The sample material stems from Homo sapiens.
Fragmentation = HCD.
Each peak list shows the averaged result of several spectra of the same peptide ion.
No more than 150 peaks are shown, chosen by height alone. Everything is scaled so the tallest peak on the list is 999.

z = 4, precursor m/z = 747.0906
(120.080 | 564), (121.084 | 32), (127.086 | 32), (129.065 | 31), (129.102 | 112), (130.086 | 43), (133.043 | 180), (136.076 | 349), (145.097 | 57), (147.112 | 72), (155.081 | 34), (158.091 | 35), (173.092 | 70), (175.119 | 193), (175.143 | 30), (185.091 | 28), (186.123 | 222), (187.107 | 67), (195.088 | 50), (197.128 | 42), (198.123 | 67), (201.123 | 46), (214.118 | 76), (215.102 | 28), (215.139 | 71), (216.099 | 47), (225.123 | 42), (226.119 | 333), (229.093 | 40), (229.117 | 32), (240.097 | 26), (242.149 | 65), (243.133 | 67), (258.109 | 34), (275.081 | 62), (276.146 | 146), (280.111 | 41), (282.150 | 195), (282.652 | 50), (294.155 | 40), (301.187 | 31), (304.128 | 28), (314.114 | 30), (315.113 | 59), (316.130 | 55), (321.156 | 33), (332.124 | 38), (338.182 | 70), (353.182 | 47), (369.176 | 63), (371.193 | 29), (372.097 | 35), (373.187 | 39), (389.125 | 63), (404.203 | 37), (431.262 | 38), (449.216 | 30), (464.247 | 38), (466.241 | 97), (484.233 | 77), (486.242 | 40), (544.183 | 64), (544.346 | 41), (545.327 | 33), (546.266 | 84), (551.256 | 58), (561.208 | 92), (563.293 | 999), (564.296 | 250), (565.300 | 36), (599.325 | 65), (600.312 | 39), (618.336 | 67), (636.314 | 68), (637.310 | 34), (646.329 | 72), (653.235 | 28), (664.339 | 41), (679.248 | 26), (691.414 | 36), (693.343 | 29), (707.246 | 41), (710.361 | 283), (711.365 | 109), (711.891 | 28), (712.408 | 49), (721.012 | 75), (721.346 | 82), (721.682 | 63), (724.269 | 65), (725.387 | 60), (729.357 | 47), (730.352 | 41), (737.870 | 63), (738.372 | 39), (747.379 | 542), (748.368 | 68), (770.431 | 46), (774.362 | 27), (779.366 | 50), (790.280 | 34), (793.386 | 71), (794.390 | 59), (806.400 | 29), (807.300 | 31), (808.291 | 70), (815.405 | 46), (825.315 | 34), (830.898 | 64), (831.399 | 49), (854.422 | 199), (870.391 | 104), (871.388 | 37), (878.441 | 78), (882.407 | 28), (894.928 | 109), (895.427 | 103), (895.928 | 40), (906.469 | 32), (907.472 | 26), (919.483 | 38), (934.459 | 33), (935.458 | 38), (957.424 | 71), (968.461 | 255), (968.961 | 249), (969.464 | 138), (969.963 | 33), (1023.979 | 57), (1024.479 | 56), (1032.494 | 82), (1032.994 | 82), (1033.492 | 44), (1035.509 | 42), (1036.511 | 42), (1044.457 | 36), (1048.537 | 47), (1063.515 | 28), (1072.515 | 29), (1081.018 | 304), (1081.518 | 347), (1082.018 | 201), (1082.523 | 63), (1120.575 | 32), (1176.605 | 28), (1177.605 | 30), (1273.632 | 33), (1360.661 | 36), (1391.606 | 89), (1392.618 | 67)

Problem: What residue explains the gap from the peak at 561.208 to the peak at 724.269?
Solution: Peak-to-peak difference 163.061; matches tyrosine (Y), residue mass 163.063.

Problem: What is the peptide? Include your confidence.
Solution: ATC[+57.0215]NNYTPQFQLRPSYSSC[+57.0215]FPQYR
Estimated confidence: 0.99
Alternative assignments: none

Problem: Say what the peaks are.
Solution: Imm-F = 120.08, Imm-F iso1 = 121.08, Imm-C(cam) = 133.04, Imm-Y = 136.08, a(2) = 145.10, b(2)-H2O = 155.08, y(1)-NH3 = 158.09, b(2) = 173.09, y(1) = 175.12, internal PS = 185.09, internal PQ-CO = 198.12, internal PQ = 226.12, internal NN = 229.09, internal QL = 242.15, internal C[+57.0215]N = 275.08, y(4)^2 = 282.15, y(4)^2 iso1 = 282.65, b(3)-H2O = 315.11, y(2)-NH3 = 321.16, y(2) = 338.18, internal PQF = 373.19, internal C[+57.0215]NN = 389.13, y(3)-NH3 = 449.22, y(3) = 466.24, b(5)-NH3 = 544.18, internal FQLR = 545.33, y(4)-NH3 = 546.27, b(5) = 561.21, y(4) = 563.29, y(4) iso1 = 564.30, y(4) iso2 = 565.30, b(6)-NH3 = 707.25, y(5) = 710.36, y(5) iso1 = 711.37, y(17)^3 = 721.01, y(17)^3 iso1 = 721.35, y(17)^3 iso2 = 721.68, b(6) = 724.27, internal PQFQLR = 770.43, y(12)^2 = 774.36, b(7)-NH3 = 808.29, b(7) = 825.32, y(13)^2 = 830.90, y(13)^2 iso1 = 831.40, y(6) = 870.39, y(6) iso1 = 871.39, y(14)^2 = 894.93, y(14)^2 iso1 = 895.43, y(14)^2 iso2 = 895.93, y(7) = 957.42, y(15)^2 = 968.46, y(15)^2 iso1 = 968.96, y(15)^2 iso2 = 969.46, y(15)^2 iso3 = 969.96, y(16)-NH3^2 = 1023.98, y(16)-NH3^2 iso1 = 1024.48, y(16)^2 = 1032.49, y(16)^2 iso1 = 1032.99, y(16)^2 iso2 = 1033.49, y(8) = 1044.46, y(17)^2 = 1081.02, y(17)^2 iso1 = 1081.52, y(17)^2 iso2 = 1082.02, y(17)^2 iso3 = 1082.52, y(11) = 1391.61, y(11) iso1 = 1392.62

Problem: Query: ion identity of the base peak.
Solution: m/z 563.293 is y(4): the last 4 residues (PQYR), charge 1+.

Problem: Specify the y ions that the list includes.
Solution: y1, y2, y3, y4, y5, y6, y7, y8, y11, y12, y13, y14, y15, y16 and y17.